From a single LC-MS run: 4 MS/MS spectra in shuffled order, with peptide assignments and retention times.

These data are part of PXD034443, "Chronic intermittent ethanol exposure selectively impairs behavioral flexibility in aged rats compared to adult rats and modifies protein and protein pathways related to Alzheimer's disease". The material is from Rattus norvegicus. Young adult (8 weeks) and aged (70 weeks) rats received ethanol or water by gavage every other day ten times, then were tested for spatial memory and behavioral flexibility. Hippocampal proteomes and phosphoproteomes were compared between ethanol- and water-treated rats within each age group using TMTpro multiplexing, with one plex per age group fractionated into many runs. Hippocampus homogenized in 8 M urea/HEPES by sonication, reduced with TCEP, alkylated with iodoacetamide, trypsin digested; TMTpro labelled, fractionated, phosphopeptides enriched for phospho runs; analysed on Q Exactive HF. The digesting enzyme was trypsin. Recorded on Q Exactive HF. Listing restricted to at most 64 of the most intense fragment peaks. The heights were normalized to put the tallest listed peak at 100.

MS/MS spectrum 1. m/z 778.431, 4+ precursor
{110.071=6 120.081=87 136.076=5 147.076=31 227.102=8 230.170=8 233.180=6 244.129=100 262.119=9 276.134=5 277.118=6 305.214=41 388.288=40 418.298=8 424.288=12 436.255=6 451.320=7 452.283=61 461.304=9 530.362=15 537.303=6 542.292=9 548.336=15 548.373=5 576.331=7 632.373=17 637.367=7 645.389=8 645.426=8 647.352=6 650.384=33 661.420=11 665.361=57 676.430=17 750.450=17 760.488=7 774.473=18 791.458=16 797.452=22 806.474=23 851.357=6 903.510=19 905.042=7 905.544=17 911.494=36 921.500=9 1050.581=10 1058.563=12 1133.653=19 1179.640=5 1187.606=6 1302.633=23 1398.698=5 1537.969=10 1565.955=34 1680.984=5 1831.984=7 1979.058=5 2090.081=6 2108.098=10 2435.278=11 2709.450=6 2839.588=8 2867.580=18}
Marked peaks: 147.08: y1; 244.13: y2; 676.43: y3; 791.46: y4; 905.04: y10++; 452.28: b1; 650.38: b3; 797.45: b4; 911.49: b5; 1058.56: b6; 1187.61: b7; 1302.63: b8; 1831.98: b10; 1979.06: b11; 2108.10: b12; 2435.28: b15; 2867.58: b16; 227.10: y2-NH3; 632.37: b3-H2O; 2090.08: b12-H2O; 424.29: a1; 2839.59: a16; 262.12: internal FN; 277.12: internal FE; 530.36: internal PK(tmtpro); 548.34: internal DK(tmtpro); 645.39: internal DPK(tmtpro); 661.42: internal LDK(tmtpro); 760.49: internal VLDK(tmtpro); 806.47: internal PK(tmtpro)FE; 905.54: internal PK(tmtpro)FEV; 120.08: immonium F; 305.21: whole tag
First choice: (tmtpro)-FPTFNFEDPK(tmtpro)FEVLDK(tmtpro)PQ
Chance of being right: 99%
tR = 92.3 min

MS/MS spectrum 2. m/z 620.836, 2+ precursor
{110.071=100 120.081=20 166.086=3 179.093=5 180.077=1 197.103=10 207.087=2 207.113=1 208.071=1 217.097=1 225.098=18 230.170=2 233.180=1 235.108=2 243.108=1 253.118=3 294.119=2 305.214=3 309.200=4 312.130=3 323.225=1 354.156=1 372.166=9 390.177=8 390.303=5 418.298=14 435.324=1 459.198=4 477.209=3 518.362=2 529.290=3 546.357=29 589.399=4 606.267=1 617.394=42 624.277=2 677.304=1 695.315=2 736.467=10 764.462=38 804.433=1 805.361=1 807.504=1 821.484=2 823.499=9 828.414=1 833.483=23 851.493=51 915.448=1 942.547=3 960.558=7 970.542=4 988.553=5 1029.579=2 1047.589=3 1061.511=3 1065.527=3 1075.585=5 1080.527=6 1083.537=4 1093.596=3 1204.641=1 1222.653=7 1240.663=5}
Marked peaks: 166.09: y1; 253.12: y2; 390.18: y3; 477.21: y4; 624.28: y5; 695.32: y6; 418.30: b1; 546.36: b2; 617.39: b3; 764.46: b4; 851.49: b5; 988.55: b6; 1075.59: b7; 235.11: y2-H2O; 372.17: y3-H2O; 459.20: y4-H2O; 606.27: y5-H2O; 677.30: y6-H2O; 805.36: y7-H2O; 833.48: b5-H2O; 970.54: b6-H2O; 529.29: b7-H2O++; 390.30: a1; 518.36: a2; 589.40: a3; 736.47: a4; 823.50: a5; 960.56: a6; 1047.59: a7; 1240.66: parent; 197.10: internal SH-CO; 207.09: internal SH-H2O; 225.10: internal SH; 294.12: internal SHS-H2O; 312.13: internal SHS; 110.07: immonium H; 120.08: immonium F; 305.21: whole tag
First choice: (tmtpro)-LQAFSHSF
Chance of being right: 99%
tR = 68.0 min

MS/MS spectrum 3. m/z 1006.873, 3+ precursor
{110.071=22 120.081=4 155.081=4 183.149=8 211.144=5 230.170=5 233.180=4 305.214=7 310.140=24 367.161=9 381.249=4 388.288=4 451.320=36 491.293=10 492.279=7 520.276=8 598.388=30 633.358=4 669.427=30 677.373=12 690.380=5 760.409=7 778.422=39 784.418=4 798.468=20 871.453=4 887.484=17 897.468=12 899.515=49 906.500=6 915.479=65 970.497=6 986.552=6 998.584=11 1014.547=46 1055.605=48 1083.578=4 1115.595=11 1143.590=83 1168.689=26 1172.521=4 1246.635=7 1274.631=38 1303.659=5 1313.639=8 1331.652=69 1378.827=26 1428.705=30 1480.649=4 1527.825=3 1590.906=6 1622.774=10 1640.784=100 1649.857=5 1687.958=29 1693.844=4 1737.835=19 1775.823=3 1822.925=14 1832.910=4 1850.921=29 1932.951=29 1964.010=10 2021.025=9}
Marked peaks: 451.32: y1; 598.39: y2; 669.43: y3; 798.47: y4; 899.52: y5; 998.58: y6; 1055.61: y7; 1168.69: y8; 1378.83: y10; 1590.91: y12; 1687.96: y13; 491.29: b1; 677.37: b2; 778.42: b3; 915.48: b4; 1014.55: b5; 1143.59: b6; 1274.63: b7; 1331.65: b8; 1428.71: b9; 1640.78: b11; 1737.84: b12; 1850.92: b13; 1964.01: b14; 2021.03: b15; 760.41: b3-H2O; 897.47: b4-H2O; 1313.64: b8-H2O; 1622.77: b11-H2O; 1832.91: b13-H2O; 887.48: a4; 986.55: a5; 1115.60: a6; 1246.64: a7; 1303.66: a8; 1822.93: a13; 155.08: internal GP; 183.15: internal PI-CO; 211.14: internal PI; 310.14: internal PPD; 367.16: internal GPPD; 381.25: internal PILG; 520.28: internal PPDPI; 633.36: internal PPDPIL; 110.07: immonium H; 120.08: immonium F; 305.21: whole tag
First choice: (tmtpro)-WWTHVEMGPPDPILGVTEAFK(tmtpro)
Chance of being right: 99%
tR = 98.0 min

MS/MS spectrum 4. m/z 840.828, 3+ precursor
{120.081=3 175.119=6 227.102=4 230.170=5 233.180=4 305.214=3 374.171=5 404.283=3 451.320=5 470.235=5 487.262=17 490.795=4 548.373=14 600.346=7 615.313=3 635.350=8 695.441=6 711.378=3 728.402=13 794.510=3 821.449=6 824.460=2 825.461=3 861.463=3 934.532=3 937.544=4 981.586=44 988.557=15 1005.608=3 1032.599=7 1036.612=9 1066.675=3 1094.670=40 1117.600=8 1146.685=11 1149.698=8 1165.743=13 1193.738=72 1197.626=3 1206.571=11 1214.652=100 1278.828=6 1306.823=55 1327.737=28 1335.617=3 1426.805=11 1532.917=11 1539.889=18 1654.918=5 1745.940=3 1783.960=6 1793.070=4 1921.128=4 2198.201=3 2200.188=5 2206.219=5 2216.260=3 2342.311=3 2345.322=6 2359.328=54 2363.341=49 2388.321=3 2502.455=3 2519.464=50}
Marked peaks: 175.12: y1; 487.26: y4; 600.35: y5; 728.40: y6; 988.56: y8; 1117.60: y9; 1214.65: y10; 1327.74: y11; 1426.81: y12; 1539.89: y13; 1654.92: y14; 1783.96: y15; 981.59: b3; 1094.67: b4; 1193.74: b5; 1306.82: b6; 1532.92: b8; 1793.07: b10; 1921.13: b11; 470.24: y4-NH3; 711.38: y6-NH3; 824.46: y7-NH3; 1197.63: y10-NH3; 1066.68: a4; 1165.74: a5; 1278.83: a6; 227.10: internal PE; 374.17: internal PEF; 615.31: internal PEFLQ; 120.08: immonium F; 305.21: whole tag
First choice: (tmtpro)-K(tmtpro)EDLVLPEFLQLPSQR
Chance of being right: 99%
tR = 88.5 min